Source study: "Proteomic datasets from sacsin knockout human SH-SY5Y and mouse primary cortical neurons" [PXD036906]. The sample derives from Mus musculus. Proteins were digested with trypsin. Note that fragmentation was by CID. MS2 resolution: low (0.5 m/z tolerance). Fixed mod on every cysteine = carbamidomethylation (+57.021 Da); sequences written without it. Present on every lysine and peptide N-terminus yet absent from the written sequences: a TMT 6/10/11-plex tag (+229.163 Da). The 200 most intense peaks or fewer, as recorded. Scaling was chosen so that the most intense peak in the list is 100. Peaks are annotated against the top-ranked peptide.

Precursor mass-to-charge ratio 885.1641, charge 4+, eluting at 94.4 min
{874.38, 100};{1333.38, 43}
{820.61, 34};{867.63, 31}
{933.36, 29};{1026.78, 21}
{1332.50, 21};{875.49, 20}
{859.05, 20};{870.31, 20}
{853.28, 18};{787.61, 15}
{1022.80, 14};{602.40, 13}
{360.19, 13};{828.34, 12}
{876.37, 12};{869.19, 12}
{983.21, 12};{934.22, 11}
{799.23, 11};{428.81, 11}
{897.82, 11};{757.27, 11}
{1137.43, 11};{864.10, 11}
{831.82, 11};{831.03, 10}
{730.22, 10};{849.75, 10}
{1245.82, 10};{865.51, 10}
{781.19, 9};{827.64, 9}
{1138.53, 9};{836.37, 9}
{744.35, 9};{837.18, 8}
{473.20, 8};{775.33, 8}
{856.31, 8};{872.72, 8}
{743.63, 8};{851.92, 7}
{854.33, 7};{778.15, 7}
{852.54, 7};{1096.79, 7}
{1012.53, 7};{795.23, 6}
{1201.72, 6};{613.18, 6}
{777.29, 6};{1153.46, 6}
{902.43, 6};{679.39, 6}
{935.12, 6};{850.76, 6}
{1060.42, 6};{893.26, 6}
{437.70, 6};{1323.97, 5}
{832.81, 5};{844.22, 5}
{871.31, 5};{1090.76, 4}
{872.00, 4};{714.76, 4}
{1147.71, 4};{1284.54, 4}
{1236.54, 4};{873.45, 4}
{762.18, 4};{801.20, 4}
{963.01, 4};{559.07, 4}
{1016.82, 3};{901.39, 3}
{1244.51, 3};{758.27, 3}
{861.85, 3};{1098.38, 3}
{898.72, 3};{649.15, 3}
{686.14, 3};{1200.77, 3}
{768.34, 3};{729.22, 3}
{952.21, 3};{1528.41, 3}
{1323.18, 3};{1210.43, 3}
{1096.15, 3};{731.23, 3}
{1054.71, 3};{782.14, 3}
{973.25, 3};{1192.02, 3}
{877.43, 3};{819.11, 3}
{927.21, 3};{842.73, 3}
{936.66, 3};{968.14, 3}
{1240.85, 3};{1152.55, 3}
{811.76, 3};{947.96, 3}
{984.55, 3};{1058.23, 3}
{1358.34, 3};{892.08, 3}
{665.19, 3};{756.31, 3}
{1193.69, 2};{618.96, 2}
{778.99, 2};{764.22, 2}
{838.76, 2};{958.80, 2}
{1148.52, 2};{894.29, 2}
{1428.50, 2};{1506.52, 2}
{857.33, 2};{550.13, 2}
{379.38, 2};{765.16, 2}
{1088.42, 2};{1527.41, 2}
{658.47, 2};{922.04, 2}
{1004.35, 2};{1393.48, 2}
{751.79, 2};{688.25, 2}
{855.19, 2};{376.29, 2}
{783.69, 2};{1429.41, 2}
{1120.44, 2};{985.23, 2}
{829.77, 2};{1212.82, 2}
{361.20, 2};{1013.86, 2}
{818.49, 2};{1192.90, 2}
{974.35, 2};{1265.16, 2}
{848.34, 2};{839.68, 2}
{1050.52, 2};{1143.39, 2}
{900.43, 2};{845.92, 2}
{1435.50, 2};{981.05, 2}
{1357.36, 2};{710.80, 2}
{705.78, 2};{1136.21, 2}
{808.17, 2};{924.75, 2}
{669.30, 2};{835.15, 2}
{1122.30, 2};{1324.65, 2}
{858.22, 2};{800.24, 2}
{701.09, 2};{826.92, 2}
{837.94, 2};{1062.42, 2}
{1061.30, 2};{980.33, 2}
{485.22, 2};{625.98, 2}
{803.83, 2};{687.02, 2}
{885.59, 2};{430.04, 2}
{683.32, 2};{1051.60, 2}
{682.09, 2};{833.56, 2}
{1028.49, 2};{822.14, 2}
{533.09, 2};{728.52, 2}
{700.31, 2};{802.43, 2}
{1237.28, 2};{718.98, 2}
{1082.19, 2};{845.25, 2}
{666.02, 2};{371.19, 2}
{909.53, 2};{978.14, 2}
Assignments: 360.19 (y3); 361.20 (y3 iso1); 473.20 (y4); 602.40 (y5); 730.22 (y6); 731.23 (y6 iso1); 757.27 (b5-H2O); 758.27 (b5-H2O iso1); 775.33 (b5); 787.61 (b13++); 869.19 (y15++); 874.38 (b6); 875.49 (b6 iso1); 897.82 (y16++); 933.36 (y17++); 983.21 (y18++); 1026.78 (y19++); 1137.43 (y9); 1138.53 (y9 iso1); 1236.54 (y10); 1332.50 (y25++)
Sequence: VTEESVPSGENQSVAGGDEEAVDEYQELNAR
Confidence: 0.99
Monoisotopic mass: 3536.6230 Da
Bond coverage: 13 of 30
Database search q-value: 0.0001
Protein: Exocyst complex component 1 (Exoc1, Q6P1Y9)
Stretches of unproven order: V1-S5, P7-Q12, G17-A21, D23-Y25, N29-R31